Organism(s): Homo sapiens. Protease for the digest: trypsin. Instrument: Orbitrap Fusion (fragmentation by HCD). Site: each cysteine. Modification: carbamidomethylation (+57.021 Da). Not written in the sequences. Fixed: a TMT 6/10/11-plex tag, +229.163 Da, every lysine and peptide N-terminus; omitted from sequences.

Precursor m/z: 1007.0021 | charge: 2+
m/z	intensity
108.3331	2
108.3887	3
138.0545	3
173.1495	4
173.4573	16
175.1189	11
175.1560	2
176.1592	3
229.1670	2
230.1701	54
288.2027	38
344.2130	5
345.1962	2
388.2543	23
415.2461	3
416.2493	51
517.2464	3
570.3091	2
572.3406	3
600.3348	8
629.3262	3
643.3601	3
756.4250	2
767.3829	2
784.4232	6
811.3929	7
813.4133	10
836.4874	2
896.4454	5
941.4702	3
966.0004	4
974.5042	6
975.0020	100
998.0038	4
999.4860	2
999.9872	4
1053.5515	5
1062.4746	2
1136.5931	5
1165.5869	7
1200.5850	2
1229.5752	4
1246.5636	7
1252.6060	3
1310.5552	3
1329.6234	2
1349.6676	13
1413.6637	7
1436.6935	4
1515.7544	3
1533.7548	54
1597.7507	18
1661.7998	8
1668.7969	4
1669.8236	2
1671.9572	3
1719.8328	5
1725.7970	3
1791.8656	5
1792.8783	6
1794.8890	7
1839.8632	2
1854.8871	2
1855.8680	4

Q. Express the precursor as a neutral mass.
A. (m/z − 1.00728) × 2 = 2011.990 Da.

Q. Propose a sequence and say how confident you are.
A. WPSPSPTAM[+15.9949]PSPEDLR (99%)

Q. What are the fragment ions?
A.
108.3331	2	?
108.3887	3	?
138.0545	3	?
173.1495	4	?
173.4573	16	?
175.1189	11	y1
175.1560	2	?
176.1592	3	?
229.1670	2	?
230.1701	54	whole tag
288.2027	38	y2
344.2130	5	?
345.1962	2	?
388.2543	23	a1
415.2461	3	?
416.2493	51	b1
517.2464	3	?
570.3091	2	?
572.3406	3	a3
600.3348	8	b3
629.3262	3	y5
643.3601	3	?
756.4250	2	a5
767.3829	2	?
784.4232	6	b5
811.3929	7	?
813.4133	10	y7
836.4874	2	?
896.4454	5	y8-CH4SO
941.4702	3	?
966.0004	4	?
974.5042	6	?
975.0020	100	parent-CH4SO++
998.0038	4	parent-H2O++
999.4860	2	?
999.9872	4	?
1053.5515	5	b8
1062.4746	2	?
1136.5931	5	b9-CH4SO
1165.5869	7	y11-CH4SO
1200.5850	2	b9
1229.5752	4	y11
1246.5636	7	?
1252.6060	3	?
1310.5552	3	?
1329.6234	2	?
1349.6676	13	y13-CH4SO
1413.6637	7	y13
1436.6935	4	y14-CH4SO
1515.7544	3	?
1533.7548	54	y15-CH4SO
1597.7507	18	y15
1661.7998	8	b14-CH4SO
1668.7969	4	?
1669.8236	2	?
1671.9572	3	?
1719.8328	5	?
1725.7970	3	b14
1791.8656	5	?
1792.8783	6	?
1794.8890	7	?
1839.8632	2	?
1854.8871	2	?
1855.8680	4	?

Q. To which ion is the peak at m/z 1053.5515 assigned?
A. That's b8 at m/z 1053.5515, in other words the first 8 residues (WPSPSPTA), charge 1+.

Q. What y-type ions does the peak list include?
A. y1, y2, y5, y7, y11, y13 and y15.